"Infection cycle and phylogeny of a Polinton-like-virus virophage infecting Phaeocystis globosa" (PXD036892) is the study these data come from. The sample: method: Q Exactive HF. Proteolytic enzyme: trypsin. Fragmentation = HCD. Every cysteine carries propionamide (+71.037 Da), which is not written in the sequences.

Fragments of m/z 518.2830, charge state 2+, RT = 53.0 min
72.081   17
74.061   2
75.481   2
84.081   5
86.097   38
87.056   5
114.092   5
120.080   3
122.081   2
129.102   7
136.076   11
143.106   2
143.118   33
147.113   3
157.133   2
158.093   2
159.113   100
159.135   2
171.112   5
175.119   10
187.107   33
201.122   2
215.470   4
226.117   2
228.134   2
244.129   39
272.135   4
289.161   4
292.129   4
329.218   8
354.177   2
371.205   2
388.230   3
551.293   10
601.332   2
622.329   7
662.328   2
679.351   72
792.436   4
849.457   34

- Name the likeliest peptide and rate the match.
  - SVGIGAYVNR (near certain, 99%)

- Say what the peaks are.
  * 72.081 = immonium V
* 86.097 = immonium L/I
* 87.056 = immonium N
* 136.076 = immonium Y
* 143.118 = int(GI-CO)
* 158.093 = y(1)-NH3
* 159.113 = a(2)
* 171.112 = int(GI)
* 175.119 = y(1)
* 187.107 = b(2)
* 226.117 = b(3)-H2O
* 228.134 = int(GIG)
* 244.129 = b(3)
* 272.135 = y(2)-NH3
* 289.161 = y(2)
* 292.129 = int(GAY)
* 371.205 = y(3)-NH3
* 388.230 = y(3)
* 551.293 = y(4)
* 622.329 = y(5)
* 662.328 = y(6)-NH3
* 679.351 = y(6)
* 792.436 = y(7)
* 849.457 = y(8)